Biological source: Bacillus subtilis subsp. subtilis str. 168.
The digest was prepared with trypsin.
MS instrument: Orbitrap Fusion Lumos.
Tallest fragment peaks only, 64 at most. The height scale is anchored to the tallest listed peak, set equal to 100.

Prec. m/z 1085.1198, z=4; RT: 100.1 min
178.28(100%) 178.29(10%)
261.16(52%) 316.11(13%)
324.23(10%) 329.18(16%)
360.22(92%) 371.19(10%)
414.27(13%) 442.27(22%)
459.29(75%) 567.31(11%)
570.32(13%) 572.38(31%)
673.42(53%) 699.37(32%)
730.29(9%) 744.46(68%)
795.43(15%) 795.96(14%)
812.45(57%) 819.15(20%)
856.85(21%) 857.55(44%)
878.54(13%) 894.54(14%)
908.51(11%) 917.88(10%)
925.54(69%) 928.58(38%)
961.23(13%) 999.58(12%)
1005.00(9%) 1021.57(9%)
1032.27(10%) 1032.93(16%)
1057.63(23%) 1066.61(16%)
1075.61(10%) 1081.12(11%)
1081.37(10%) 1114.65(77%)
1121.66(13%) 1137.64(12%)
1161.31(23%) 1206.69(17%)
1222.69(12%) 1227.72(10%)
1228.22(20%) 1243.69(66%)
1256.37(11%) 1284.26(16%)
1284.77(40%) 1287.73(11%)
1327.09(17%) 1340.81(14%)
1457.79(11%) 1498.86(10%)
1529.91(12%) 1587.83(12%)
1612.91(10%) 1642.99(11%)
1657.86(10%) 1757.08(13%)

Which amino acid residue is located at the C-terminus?
Residue: lysine (K).

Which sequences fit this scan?
ITNIQEILPVLEQVVQQGKPLLLIAEDVEGEALATLVVNK
Reliability: 0.99

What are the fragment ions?
261.16 (y2) | 316.11 (int AED) | 324.23 (int ILP) | 329.18 (b3) | 360.22 (y3) | 371.19 (int IQE) | 414.27 (a4) | 442.27 (b4) | 459.29 (y4) | 567.31 (int PVLEQ) | 570.32 (b5) | 572.38 (y5) | 673.42 (y6) | 699.37 (b6) | 744.46 (y7) | 795.43 (b7-NH3) | 812.45 (b7) | 857.55 (y8) | 908.51 (b8-NH3) | 925.54 (b8) | 928.58 (y9) | 1057.63 (y10) | 1114.65 (y11) | 1121.66 (b10) | 1227.72 (b22++) | 1228.22 (b22++ M+1) | 1243.69 (y12) | 1284.26 (b23++) | 1284.77 (b23++ M+1) | 1340.81 (b24++) | 1457.79 (y14) | 1657.86 (y16)

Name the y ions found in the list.
y2, y3, y4, y5, y6, y7, y8, y9, y10, y11, y12, y14 and y16.

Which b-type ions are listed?
b3, b4, b5, b6, b7, b8, b10, b22, b23 and b24.

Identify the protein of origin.
Chaperonin GroEL (groEL, P28598), residues 225 to 264 (other genes whose proteins hold it: 1).